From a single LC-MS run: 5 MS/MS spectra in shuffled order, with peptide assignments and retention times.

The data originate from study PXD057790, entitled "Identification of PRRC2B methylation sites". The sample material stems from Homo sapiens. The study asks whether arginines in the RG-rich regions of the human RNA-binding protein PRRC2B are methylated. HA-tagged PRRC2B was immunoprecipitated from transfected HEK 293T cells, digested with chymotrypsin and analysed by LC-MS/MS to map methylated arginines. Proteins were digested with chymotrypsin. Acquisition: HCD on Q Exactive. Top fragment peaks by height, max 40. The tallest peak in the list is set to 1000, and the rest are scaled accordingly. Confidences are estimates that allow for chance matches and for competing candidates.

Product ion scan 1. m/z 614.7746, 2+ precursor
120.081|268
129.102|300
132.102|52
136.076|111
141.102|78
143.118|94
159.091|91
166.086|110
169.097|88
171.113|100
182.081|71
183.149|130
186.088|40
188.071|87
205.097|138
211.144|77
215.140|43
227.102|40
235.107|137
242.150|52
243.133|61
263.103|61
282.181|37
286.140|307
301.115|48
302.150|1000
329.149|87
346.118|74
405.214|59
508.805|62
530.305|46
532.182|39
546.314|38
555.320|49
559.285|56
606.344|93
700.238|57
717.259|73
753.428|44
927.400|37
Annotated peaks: y1 at 205.097 | y2 at 302.150 | b2 at 186.088 | b3 at 301.115 | b5 at 532.182 | b7 at 717.259 | b9 at 927.400 | b7-NH3 at 700.238 | internal-C[Carbamidomethyl]GQ at 346.118 | imm W at 159.091
Interpretation: ANDAC[Carbamidomethyl]GQPIPW - 0.99
Eluted at 46.3 min

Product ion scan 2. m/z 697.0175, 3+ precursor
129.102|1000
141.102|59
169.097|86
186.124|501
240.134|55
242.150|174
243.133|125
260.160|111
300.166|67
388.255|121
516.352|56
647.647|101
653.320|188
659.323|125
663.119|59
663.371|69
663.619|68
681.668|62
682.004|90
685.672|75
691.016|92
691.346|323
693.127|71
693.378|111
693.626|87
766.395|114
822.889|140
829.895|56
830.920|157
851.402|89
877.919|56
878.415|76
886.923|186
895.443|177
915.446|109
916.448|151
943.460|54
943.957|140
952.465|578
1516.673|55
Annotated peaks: y2 at 260.160 | y3 at 388.255 | y4 at 516.352 | y12 2+ at 766.395 | y13 2+ at 830.920 | y14 2+ at 895.443 | y15 2+ at 952.465 | b2 at 186.124 | b3 at 300.166 | b14 2+ at 851.402 | b15 2+ at 915.446 | y2-H2O at 242.150 | y2-NH3 at 243.133 | y14-NH3 2+ at 886.923 | y15-H2O 2+ at 943.460 | y15-NH3 2+ at 943.957 | b2-NH3 at 169.097 | precursor-H2O 3+ at 691.016 | precursor-NH3 3+ at 691.346
Interpretation: GKNEETLREEEEEKKQL - 0.99
Eluted at 23.5 min

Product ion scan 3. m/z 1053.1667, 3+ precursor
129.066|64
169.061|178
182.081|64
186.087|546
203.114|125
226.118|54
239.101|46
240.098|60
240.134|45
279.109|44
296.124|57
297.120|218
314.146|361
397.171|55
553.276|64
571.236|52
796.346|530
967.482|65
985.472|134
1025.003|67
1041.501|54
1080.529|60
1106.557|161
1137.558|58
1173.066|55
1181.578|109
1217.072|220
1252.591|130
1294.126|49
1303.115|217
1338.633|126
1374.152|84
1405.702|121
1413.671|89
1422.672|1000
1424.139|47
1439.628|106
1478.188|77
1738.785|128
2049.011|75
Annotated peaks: y1 at 182.081 | y2 at 239.101 | y3 at 296.124 | y4 at 397.171 | y6 at 571.236 | y8 at 796.346 | y14 at 1439.628 | y17 at 1738.785 | y23 2+ at 1217.072 | y24 2+ at 1252.591 | y25 2+ at 1303.115 | y26 2+ at 1338.633 | y27 2+ at 1374.152 | y28 2+ at 1422.672 | b2 at 186.087 | b3 at 314.146 | b6 at 553.276 | b23 2+ at 1181.578 | b25 2+ at 1294.126 | y28-H2O 2+ at 1413.671 | y29-NH3 2+ at 1478.188 | b2-NH3 at 169.061 | b3-NH3 at 297.120 | b23-NH3 2+ at 1173.066 | internal-QP at 226.118 | internal-PAA at 240.134
Interpretation: GQQPAATAPTRPQDGNKPTETSQPQSSTGGY - 0.99
Eluted at 25.6 min

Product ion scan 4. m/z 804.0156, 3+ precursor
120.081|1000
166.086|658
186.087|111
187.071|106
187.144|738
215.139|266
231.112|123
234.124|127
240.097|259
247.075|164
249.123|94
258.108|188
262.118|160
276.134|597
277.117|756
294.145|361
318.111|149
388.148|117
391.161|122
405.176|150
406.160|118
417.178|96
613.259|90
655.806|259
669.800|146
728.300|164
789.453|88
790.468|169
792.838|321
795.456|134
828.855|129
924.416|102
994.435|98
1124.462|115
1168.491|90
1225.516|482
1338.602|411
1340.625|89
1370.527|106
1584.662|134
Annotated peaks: y1 at 166.086 | y2 at 294.145 | b2 at 215.139 | b6 at 728.300 | b8 at 924.416 | b10 at 1168.491 | b11 at 1225.516 | b11 2+ at 613.259 | b12 at 1338.602 | b12 2+ at 669.800 | b14 at 1584.662 | b14 2+ at 792.838 | b18 2+ at 994.435 | y2-H2O at 276.134 | y2-NH3 at 277.117 | y3-H2O at 405.176 | y3-NH3 at 406.160 | a2 at 187.144 | internal-AN at 186.087 | internal-DA at 187.071 | internal-NF-CO at 234.124 | internal-EQ-H2O at 240.097 | internal-MD at 247.075 | internal-EQ at 258.108 | internal-NF at 262.118 | internal-MDA at 318.111 | internal-NFE at 391.161 | internal-DGIM at 417.178 | imm F at 120.081
Interpretation: TLDC[Carbamidomethyl]THPVEDGIMDAANFEQF - 0.99
Eluted at 55.0 min

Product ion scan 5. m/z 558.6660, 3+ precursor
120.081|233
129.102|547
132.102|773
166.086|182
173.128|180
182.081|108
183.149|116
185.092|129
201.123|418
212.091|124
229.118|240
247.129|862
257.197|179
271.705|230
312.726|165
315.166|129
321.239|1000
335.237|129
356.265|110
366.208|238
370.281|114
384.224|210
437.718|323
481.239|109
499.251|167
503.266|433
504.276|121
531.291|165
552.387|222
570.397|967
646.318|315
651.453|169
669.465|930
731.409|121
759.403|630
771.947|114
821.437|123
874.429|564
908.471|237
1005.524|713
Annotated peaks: y1 at 132.102 | y2 at 247.129 | y7 at 821.437 | y8 at 908.471 | y9 at 1005.524 | y9 2+ at 503.266 | b2 at 257.197 | b2 2+ at 129.102 | b3 at 370.281 | b5 at 570.397 | b6 at 669.465 | b6 2+ at 335.237 | b14 2+ at 771.947 | y2-H2O at 229.118 | b5-H2O at 552.387 | b6-H2O at 651.453 | internal-TV-CO at 173.128 | internal-PS at 185.092 | internal-TV at 201.123 | internal-AKD at 315.166 | internal-PSAK at 384.224 | internal-PSAKD at 499.251 | internal-PSAKDF at 646.318 | imm F at 120.081
Interpretation: KKITVVPSAKDFIDL - 0.99
Eluted at 46.1 min